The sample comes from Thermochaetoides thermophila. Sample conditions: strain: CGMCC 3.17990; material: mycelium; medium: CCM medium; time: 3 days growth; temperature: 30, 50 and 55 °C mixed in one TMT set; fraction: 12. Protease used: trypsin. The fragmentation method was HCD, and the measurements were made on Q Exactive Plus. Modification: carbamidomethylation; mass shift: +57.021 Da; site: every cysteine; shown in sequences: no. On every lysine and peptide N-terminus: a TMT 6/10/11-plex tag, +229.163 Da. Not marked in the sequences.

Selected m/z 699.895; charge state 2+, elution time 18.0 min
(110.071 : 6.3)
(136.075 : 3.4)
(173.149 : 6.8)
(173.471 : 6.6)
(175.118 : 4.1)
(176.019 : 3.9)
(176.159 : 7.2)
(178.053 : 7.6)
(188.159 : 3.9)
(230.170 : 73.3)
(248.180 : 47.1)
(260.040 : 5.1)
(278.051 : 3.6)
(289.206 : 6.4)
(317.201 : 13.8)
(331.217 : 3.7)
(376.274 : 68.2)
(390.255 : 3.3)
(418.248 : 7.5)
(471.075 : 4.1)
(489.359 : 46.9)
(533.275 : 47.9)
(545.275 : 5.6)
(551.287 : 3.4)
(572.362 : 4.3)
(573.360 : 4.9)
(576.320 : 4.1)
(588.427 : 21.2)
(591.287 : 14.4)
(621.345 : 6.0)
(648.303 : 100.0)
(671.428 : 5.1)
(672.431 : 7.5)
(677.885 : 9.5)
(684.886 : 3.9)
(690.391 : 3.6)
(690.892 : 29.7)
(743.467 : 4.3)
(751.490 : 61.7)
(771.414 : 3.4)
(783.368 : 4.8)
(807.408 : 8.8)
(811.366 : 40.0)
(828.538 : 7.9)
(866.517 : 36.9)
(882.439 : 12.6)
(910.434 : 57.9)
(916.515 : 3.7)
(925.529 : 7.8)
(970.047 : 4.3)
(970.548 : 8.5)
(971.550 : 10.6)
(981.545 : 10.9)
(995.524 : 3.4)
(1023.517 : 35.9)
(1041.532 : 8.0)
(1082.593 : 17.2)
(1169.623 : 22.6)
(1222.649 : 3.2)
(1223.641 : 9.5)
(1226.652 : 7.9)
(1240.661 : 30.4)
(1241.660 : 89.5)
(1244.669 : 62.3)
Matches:
1. STDDYVIK (0.99)
Theoretical neutral mass: 1397.7808 Da
Explained intensity: 60%
Bonds covered: 7 of 7
Taxon: Chaetomium thermophilum
Stretches of unproven order: none
Fragment matches: [(648.30, "b4"), (230.17, "intact tag"), (376.27, "y1"), (751.49, "y4"), (910.43, "b6"), (533.28, "b3"), (489.36, "y2"), (811.37, "b5"), (866.52, "y5"), (1023.52, "b7"), (690.89, "precursor-H2O++"), (588.43, "y3"), (1082.59, "y7"), (317.20, "b1"), (882.44, "a6"), (981.55, "y6"), (418.25, "b2"), (289.21, "a1"), (783.37, "a5"), (995.52, "a7"), (136.08, "imm Y"), (390.26, "a2")]